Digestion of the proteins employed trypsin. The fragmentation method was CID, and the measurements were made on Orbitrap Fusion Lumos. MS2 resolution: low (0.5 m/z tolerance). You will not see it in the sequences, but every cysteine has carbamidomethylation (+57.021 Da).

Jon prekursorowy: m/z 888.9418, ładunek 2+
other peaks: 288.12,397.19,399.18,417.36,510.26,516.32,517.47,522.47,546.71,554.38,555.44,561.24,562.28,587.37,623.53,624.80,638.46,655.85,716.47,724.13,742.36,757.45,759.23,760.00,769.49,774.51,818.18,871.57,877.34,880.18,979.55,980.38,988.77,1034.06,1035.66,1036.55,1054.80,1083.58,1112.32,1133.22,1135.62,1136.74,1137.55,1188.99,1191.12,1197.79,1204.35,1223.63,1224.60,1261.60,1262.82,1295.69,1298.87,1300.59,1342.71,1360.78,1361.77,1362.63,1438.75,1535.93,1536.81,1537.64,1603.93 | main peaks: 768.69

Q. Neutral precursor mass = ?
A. The m/z less the proton mass (1.00728), all multiplied by 2, is 1775.869 Da.

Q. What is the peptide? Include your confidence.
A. AAVPSGASTGDFEAVELR
Conf.: 0.99

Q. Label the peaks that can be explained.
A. y(2) at 288.12 | y(3) at 417.36 | y(4) at 516.32 | y(5) at 587.37 | y(6) at 716.47 | y(9) at 1035.66 | y(10) at 1136.74 | y(11) at 1223.63 | y(14) at 1438.75 | y(15) at 1535.93 | y(15)++ at 768.69 | y(16)++ at 818.18 | b(7) at 554.38 | b(9) at 742.36 | b(14) at 1261.60 | b(15) at 1360.78 | y(3)-H2O at 399.18 | b(8)-H2O at 623.53 | b(15)-H2O at 1342.71 | precursor-H2O++ at 880.18 | y(10) isotope at 1137.55 | y(11) isotope at 1224.60 | b(15) isotope at 1361.77

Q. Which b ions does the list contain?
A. b7, b9, b14 and b15.

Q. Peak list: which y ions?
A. y2, y3, y4, y5, y6, y9, y10, y11, y14, y15 and y16.

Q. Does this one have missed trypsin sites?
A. None.

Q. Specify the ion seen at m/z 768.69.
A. m/z: 768.69 | Ion: y(15)++ | Description: the last 15 residues (PSGASTGDFEAVELR), charge 2+